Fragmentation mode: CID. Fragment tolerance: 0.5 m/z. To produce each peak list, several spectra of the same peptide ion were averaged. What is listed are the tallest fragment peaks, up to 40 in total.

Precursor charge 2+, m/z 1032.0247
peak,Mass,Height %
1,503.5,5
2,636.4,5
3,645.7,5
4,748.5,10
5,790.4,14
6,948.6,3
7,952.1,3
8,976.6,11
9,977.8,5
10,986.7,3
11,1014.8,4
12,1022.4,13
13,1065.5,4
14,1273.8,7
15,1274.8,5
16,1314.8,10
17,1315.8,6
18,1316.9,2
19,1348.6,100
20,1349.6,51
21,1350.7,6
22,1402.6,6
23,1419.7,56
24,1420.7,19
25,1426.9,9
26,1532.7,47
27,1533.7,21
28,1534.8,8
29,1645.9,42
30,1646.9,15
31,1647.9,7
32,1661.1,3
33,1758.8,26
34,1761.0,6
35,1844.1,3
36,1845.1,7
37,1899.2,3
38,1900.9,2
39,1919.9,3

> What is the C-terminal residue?
Arginine [R].

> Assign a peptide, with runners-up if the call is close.
(itraq8)-LILAPWC(cam)DEEEVER
Confidence: 0.99

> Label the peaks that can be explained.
{"503.5": "a2", "790.4": "y6", "1065.5": "y8", "1273.8": "b8", "1274.8": "b8 13C", "1348.6": "y10", "1349.6": "y10 13C", "1419.7": "y11", "1420.7": "y11 13C", "1532.7": "y12", "1533.7": "y12 13C", "1645.9": "y13", "1646.9": "y13 13C", "1661.1": "b11"}